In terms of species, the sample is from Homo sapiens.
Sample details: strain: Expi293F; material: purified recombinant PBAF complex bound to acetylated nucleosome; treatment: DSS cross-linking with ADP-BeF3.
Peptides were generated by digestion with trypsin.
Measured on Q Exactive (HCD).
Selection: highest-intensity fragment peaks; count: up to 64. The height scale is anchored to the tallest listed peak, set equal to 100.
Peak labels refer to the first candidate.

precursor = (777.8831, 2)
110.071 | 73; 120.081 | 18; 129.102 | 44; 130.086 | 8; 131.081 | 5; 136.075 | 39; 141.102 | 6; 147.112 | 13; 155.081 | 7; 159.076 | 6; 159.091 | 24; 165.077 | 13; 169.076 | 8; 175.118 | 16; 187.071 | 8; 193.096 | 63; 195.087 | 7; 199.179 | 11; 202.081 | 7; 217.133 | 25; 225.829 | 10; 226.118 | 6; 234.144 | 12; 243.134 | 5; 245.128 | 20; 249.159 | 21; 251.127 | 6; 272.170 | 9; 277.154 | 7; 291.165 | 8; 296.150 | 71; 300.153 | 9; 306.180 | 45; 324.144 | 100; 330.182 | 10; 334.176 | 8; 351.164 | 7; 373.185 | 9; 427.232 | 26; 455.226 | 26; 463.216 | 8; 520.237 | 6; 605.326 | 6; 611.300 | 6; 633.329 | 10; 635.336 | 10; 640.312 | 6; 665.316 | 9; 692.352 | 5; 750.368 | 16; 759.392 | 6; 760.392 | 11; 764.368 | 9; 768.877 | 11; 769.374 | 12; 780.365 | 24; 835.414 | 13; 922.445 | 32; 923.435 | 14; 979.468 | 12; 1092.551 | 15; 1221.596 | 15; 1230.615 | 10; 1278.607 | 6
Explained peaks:
- 147.11: y1 +K
- 234.14: y2 +S
- 635.34: y6
- 764.37: y7 +E
- 835.41: y8 +A
- 922.45: y9 +S
- 1092.55: y11 +GL
- 1221.60: y12 +E
- 611.30: y12^2
- 334.18: b2 +(cam)-YI
- 463.22: b3 +E
- 520.24: b4 +G
- 633.33: b5 +L
- 129.10: y1-H2O
- 130.09: y1-NH3
- 193.10: a1
- 306.18: a2
- 605.33: a5
- 768.88: p-H2O^2
- 769.37: p-NH3^2
- 300.15: int(IEG)
- 136.08: immonium Y
Possible identities:
* (cam)-YIEGLSAESNSISK, 70%